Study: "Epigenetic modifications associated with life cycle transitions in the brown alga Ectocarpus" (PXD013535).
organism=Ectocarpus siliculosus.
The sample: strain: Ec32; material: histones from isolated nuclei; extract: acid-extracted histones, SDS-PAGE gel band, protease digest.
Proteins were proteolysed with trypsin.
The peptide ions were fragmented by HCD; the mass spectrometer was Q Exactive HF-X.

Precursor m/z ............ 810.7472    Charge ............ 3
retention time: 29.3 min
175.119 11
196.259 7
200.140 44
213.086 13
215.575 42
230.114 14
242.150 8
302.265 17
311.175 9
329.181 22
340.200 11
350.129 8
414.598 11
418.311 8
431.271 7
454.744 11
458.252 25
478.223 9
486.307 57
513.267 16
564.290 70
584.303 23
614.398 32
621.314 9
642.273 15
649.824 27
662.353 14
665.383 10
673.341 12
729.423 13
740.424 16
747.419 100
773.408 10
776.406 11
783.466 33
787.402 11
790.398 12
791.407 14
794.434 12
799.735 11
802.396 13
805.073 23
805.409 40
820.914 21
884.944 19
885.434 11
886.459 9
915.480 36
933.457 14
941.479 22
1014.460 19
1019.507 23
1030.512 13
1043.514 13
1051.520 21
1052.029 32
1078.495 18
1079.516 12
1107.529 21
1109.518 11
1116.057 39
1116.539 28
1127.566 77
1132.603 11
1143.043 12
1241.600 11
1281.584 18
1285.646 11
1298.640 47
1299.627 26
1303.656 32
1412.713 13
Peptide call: AKEGYLQTQIGNPDGEDKPNKK, 99%
PTMs: none
Formula: C104H168N30O37
Calculated mass: 2429.2187 Da
Error: +0.5 ppm
Matched intensity: 61%
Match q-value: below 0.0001
Protein match: fructose-bisphosphate aldolase (Esi_0138_0072, D7FJY2)
Taxon: Ectocarpus siliculosus
Observed mass: 2429.220 Da
Order not fixed by the main ion series: A1-K2, G4-Y5, T8-Q9, G15-E16, P19-N20
Marked peaks: b2 = 200.140, int(PD) = 213.086, int(QT) = 230.114, int(LQ) = 242.150, b3-18 = 311.175, b3 = 329.181, int(KPN) = 340.200, y8^2 = 458.252, y4 = 486.307, y10^2 = 564.290, y5 = 614.398, y11^2 = 621.314, int(PDGEDK) = 642.273, y12^2 = 649.824, b6 = 662.353, y6 = 729.423, b7 = 790.398, precursor-17^3 = 805.073, precursor-17^3 13C = 805.409, y15^2 = 820.914, y16^2 = 884.944, y8 = 915.480, y17^2 = 941.479, b9 = 1019.507, y9 = 1030.512, y19^2 = 1051.520, y19^2 13C = 1052.029, b20^2 = 1078.495, y20-17^2 = 1107.529, y20^2 = 1116.057, y10 = 1127.566, b10 = 1132.603, y11 = 1241.600, y12-17 = 1281.584, b12-18 = 1285.646, y12 = 1298.640, b12 = 1303.656